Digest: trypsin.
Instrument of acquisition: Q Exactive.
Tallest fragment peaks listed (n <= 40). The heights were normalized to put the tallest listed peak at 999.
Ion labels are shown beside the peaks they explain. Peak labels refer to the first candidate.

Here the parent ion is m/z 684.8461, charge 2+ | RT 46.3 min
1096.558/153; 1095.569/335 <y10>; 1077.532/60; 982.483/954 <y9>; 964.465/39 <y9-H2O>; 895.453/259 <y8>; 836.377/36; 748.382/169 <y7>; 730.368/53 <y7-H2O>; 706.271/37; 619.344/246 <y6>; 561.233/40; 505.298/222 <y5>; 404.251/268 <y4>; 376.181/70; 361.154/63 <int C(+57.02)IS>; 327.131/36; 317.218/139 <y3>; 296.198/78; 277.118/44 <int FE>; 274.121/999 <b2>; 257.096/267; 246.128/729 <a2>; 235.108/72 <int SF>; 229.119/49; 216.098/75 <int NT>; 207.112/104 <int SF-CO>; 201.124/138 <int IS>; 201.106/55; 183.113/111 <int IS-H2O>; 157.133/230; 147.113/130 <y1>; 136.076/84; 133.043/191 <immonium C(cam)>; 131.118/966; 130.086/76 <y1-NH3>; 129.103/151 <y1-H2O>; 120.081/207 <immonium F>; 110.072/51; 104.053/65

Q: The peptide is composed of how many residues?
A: 12 residues long.

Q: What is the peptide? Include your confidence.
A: LC(+57.02)ISFENTSGLK, very high

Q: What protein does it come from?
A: DUF4139 domain-containing protein (TPE_0016, S6A7Q9, Treponema pedis), residues 405 to 416.

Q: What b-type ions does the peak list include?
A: b2.